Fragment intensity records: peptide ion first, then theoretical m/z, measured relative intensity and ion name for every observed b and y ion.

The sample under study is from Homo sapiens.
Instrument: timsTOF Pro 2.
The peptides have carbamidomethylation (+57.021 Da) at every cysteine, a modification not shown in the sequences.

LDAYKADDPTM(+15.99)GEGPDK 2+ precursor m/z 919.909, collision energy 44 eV
229.12/45[b2] 359.19/71[y3] 416.21/46[y4] 463.22/30[b4] 545.26/44[y5]
591.31/65[b5] 602.28/58[y6] 662.35/49[b6] 749.31/56[y7] 777.38/37[b7]
850.36/100[y8] 892.40/44[b8] 947.41/73[y9] 1062.44/28[y10] 1177.47/36[y11]
1248.50/46[y12]

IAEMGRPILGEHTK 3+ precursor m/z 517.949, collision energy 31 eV
314.17/27[b3] 385.22/53[y3] 514.26/27[y4] 554.32/35[y10++] 571.28/15[y5]
619.84/55[y11++] 684.36/72[y12++] 684.37/33[y6] 703.37/43[b13++] 719.88/100[y13++]
755.39/15[b7] 868.47/8[b8] 894.50/22[y8] 1167.62/28[b11]

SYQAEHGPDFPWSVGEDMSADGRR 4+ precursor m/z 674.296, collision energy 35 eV
251.10/83[b2] 379.16/71[b3] 388.24/32[y3] 396.69/68[y7++] 454.21/54[y8++]
493.20/41[b9++] 547.24/34[y10++] 566.74/62[b10++] 579.24/43[b5] 596.77/46[y11++]
615.26/54[b11++] 640.29/62[y12++] 661.34/30[y6] 708.30/62[b12++] 716.30/31[b6]
733.33/100[y13++] 773.32/41[b7] 781.85/46[y14++] 792.38/24[y7] 855.39/46[y15++]
961.43/36[y17++] 985.40/72[b9] 989.94/77[y18++] 1132.47/44[b10] 1192.54/31[y11]
1415.60/46[b12]

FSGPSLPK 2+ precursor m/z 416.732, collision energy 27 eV
244.17/50[y2] 357.25/13[y3] 444.28/36[y4] 541.33/75[y5] 598.36/56[y6]
685.39/100[y7] 686.35/40[b7]

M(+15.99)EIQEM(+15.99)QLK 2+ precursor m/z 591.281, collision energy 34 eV
260.20/28[y2] 277.09/38[b2] 388.26/54[y3] 390.17/45[b3] 518.23/32[b4]
535.29/44[y4] 664.33/32[y5] 792.39/100[y6] 794.31/18[b6] 905.48/60[y7]
922.36/20[b7] 1034.52/19[y8] 1035.45/15[b8]

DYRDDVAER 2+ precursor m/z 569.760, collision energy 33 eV
279.10/81[b2] 375.20/100[y3] 435.20/57[b3] 474.27/63[y4] 550.23/97[b4]
589.29/44[y5] 665.25/73[b5] 704.32/12[y6] 964.40/64[b8]

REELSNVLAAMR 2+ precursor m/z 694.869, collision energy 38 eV
377.20/99[y3] 415.19/77[b3] 528.28/69[b4] 561.32/41[y5] 615.31/69[b5]
660.39/59[y6] 729.35/52[b6] 774.43/8[y7] 828.42/100[b7] 861.46/60[y8]
941.51/56[b8] 974.55/29[y9] 1012.54/60[b9] 1083.58/75[b10] 1103.59/19[y10]
1214.62/41[b11] 1232.63/63[y11]

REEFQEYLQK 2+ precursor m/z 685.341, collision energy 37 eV
275.17/91[y2] 415.19/64[b3] 551.32/100[y4] 680.36/66[y5] 690.32/44[b5]
808.42/46[y6] 819.36/54[b6] 982.43/21[b7] 1095.51/40[b8] 1223.57/45[b9]

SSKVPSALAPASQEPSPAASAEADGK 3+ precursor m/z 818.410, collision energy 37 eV
303.17/55[b3] 390.20/42[y4] 402.23/48[b4] 505.29/52[b11++] 550.76/100[y12++]
612.83/42[b13++] 677.31/38[y7] 677.35/59[b14++] 770.44/33[b8] 806.88/50[y17++]
819.38/42[y9] 841.48/25[b9] 916.44/30[y10] 1026.50/48[y22++] 1100.52/38[y12]
1353.70/40[b14] 1537.79/25[b16]

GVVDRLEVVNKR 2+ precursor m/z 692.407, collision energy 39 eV
417.26/18[y3] 516.33/10[y4] 615.39/99[y5] 744.44/66[y6] 769.42/86[b7]
857.52/100[y7] 868.49/58[b8] 967.56/10[b9] 1081.60/36[b10] 1209.69/66[b11]
1227.72/38[y10]

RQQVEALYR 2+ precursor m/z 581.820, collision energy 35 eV
512.29/10[b4] 522.30/94[y4] 641.34/82[b5] 712.37/79[b6] 825.46/39[b7]
878.47/100[y7] 988.52/79[b8] 1006.53/59[y8]

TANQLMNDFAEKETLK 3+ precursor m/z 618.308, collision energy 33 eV
260.20/53[y2] 361.24/46[y3] 415.19/88[b4] 490.29/55[y4] 540.78/83[y9++]
597.80/71[y10++] 618.38/29[y5] 663.32/100[y11++] 719.87/46[y12++] 747.42/56[y6]
773.36/57[b7] 783.90/71[y13++] 818.46/51[y7] 840.92/81[y14++] 876.44/76[y15++]
888.39/42[b8] 965.53/58[y8] 1080.56/56[y9] 1194.60/50[y10] 1325.64/44[y11]

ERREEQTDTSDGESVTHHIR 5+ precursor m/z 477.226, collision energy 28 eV
281.66/69[y4++] 332.19/76[y5++] 381.72/96[y6++] 414.70/100[b6++] 425.24/63[y7++]
425.26/62[y3] 489.76/33[y8++] 518.27/59[y9++] 522.74/78[b8++] 562.32/37[y4]
573.26/99[b9++] 575.78/46[y10++] 616.78/45[b10++] 619.30/66[y11++] 663.37/53[y5]
669.82/64[y12++] 674.29/38[b11++] 700.34/31[b5] 702.80/63[b12++] 762.44/70[y6]
849.47/60[y7] 1035.53/40[y9]